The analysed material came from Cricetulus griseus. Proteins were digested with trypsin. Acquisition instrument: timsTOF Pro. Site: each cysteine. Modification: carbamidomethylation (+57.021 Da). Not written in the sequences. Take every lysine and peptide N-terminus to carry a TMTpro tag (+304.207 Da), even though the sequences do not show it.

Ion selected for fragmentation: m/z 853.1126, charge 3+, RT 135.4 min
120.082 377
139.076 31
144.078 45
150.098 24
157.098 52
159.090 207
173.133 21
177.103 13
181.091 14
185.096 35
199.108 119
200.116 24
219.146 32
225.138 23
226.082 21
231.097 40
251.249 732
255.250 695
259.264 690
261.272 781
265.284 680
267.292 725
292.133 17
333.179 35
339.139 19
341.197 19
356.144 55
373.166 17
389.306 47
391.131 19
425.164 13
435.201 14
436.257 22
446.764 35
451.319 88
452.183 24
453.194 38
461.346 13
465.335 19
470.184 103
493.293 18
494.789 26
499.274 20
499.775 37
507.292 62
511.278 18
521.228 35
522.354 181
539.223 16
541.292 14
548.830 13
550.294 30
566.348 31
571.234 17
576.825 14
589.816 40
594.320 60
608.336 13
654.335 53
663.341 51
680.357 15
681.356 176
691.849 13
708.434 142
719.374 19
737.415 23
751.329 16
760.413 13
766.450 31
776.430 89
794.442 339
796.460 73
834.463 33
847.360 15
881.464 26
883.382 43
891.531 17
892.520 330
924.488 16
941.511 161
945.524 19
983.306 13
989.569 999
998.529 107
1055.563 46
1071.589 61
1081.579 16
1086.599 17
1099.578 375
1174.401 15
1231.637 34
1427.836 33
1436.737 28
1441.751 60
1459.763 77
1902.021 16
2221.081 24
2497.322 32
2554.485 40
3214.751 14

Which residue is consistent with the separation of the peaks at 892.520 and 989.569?
Spacing 97.049 -> proline (P), residue mass 97.053.

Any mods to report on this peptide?
No, none.

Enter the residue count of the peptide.
18 amino acid residues.

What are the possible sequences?
  MASSIFGTPEENPPSWAK, probability 0.99

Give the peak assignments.
120.082 immonium F | 159.090 immonium W | 356.144 internal-PEE | 436.257 b1 | 446.764 y5 2+ | 451.319 y1 | 470.184 internal-PEEN | 507.292 b2 | 522.354 y2 | 594.320 b3 | 663.341 b4-H2O | 681.356 b4 | 708.434 y3 | 766.450 a5 | 776.430 b5-H2O | 794.442 b5 | 892.520 y5 | 941.511 b6 | 989.569 y6 | 998.529 b7 | 1071.589 a8 | 1081.579 b8-H2O | 1086.599 y7-NH3 | 1099.578 b8